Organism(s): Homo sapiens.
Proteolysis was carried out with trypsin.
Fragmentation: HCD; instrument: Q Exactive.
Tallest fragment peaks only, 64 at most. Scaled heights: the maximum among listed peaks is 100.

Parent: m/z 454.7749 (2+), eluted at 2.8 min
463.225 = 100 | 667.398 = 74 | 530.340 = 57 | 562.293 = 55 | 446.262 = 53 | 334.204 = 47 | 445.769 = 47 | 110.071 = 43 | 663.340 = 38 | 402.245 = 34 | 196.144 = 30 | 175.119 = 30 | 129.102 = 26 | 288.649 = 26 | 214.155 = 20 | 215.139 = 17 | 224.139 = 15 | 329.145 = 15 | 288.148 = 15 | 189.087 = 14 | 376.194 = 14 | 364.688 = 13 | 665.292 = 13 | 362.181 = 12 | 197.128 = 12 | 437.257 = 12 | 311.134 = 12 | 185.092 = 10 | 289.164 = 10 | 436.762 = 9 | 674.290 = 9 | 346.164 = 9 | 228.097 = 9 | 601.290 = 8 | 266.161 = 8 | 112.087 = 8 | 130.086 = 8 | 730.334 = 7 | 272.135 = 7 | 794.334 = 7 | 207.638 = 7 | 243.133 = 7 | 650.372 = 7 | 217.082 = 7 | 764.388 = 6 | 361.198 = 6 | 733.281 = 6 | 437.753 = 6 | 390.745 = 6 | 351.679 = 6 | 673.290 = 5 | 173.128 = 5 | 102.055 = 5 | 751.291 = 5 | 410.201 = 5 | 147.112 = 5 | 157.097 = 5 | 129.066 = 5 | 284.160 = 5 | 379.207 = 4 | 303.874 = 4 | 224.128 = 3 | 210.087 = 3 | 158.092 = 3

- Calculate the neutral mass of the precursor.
  907.535 Da, from (m/z − 1.00728) × 2.

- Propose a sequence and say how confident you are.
  QIHKLNR (prob. 95%)

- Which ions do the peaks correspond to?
  110.07 Imm-H, 112.09 Imm-R-NH3, 158.09 y1-NH3, 175.12 y1, 214.16 a2, 224.14 b2-H2O, 266.16 internal-HK, 272.14 y2-NH3, 289.16 y2, 334.20 y5++, 361.20 b3-H2O, 362.18 b3-NH3, 379.21 b3, 390.75 y6++, 402.25 y3, 445.77 parent-H2O++, 446.26 parent-NH3++, 530.34 y4, 650.37 y5-NH3, 667.40 y5
Probably mixed in: GSTTVSSGGR (2+), giving 376.19 y4, 463.23 y5, 562.29 y6, 663.34 y7, 764.39 y8